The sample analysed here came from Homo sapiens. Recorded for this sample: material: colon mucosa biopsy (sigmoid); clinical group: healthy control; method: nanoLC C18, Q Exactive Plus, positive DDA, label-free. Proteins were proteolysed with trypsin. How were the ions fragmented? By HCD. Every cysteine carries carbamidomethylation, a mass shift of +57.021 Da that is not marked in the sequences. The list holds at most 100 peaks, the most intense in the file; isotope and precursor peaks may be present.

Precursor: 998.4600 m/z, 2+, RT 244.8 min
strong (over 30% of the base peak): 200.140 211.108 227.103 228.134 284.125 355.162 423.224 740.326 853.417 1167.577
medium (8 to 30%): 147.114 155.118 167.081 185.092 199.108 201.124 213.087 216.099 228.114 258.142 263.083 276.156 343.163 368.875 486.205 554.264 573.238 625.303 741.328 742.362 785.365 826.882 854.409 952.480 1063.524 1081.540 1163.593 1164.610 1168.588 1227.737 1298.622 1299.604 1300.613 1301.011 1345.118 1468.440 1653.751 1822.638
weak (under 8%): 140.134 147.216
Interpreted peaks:
147.114 → y1 +K
276.156 → y2 +E
423.224 → y3 +F
554.264 → y4 +M
625.303 → y5 +A
740.326 → y6 +D
853.417 → y7 +L
952.480 → y8 +V
1167.577 → y10 +SQ
1298.622 → y11 +M
1653.751 → y14 +PEQ[Deamidated]
228.134 → b2 +NL
343.163 → b3 +D
258.142 → y2-H2O
1063.524 → y9-NH3
211.108 → b2-NH3
200.140 → a2
185.092 → internal DP-CO
199.108 → internal PE-CO
213.087 → internal DP
216.099 → internal SQ
227.103 → internal PE
741.328 → y6+i
1168.588 → y10+i
Rank 1: NLDPEQ[Deamidated]MSQVLDAMFEK (0.90); NLDPEQMSQVLDAMFEK as its M+1 isotope (0.05)
The extra dalton could be deamidation or an isotope peak.
Mods: deamidation on Q6
Elemental formula: C85H134N20O31S2
Matched intensity: 59%
Bonds covered: 12 of 16
Protein: cAMP-dependent protein kinase type II-beta regulatory subunit (PRKAR2B, P31323)
Protein positions: 157-173